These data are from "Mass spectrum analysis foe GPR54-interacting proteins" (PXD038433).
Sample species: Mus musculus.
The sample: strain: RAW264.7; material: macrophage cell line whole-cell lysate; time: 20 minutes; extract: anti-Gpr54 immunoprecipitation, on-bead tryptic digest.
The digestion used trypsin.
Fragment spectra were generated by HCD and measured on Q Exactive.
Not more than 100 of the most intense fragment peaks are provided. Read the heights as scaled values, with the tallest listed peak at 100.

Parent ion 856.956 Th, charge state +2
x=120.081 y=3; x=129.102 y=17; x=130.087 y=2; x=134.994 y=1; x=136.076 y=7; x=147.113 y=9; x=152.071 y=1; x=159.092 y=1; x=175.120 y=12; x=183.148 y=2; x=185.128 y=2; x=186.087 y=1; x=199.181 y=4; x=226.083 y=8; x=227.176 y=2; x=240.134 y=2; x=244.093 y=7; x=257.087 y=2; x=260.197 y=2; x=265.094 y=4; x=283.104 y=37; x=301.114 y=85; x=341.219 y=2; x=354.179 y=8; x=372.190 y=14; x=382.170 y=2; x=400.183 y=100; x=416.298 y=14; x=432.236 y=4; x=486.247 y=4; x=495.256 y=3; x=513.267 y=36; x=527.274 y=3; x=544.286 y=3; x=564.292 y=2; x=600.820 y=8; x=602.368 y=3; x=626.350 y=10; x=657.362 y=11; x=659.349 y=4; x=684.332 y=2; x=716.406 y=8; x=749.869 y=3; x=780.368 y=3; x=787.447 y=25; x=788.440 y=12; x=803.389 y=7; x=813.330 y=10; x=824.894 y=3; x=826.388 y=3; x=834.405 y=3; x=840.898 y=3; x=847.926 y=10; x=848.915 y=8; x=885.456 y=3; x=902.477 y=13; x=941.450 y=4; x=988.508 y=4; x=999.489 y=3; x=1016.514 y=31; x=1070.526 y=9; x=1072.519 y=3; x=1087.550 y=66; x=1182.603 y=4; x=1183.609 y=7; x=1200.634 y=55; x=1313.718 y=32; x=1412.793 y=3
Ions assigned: 147.11 [y1] | 260.20 [y2] | 416.30 [y3] | 602.37 [y5] | 716.41 [y6] | 787.45 [y7] | 902.48 [y8] | 1016.51 [y9] | 1087.55 [y10] | 1200.63 [y11] | 600.82 [y11^2+] | 1313.72 [y12] | 657.36 [y12^2+] | 1412.79 [y13] | 244.09 [b2] | 301.11 [b3] | 400.18 [b4] | 513.27 [b5] | 626.35 [b6] | 129.10 [y1-18] | 130.09 [y1-17] | 999.49 [y9-17] | 1070.53 [y10-17] | 1183.61 [y11-17] | 226.08 [b2-18] | 283.10 [b3-18] | 382.17 [b4-18] | 495.26 [b5-18] | 372.19 [a4] | 185.13 [internal LA] | 186.09 [internal AN] | 199.18 [internal IL-28] | 227.18 [internal IL]
Call: [Formyl]-NTGVILANDANADRLK
Confidence: probable
Close rivals: none
Mods: formylation on the N-terminus
Formula: C71H121N23O26
Calculated mass: 1711.8853 Da
Protein match: 28S rRNA (cytosine-C(5))-methyltransferase (Nop2, Q922K7)
Taxon: Mus musculus
Neutral mass: 1711.897 Da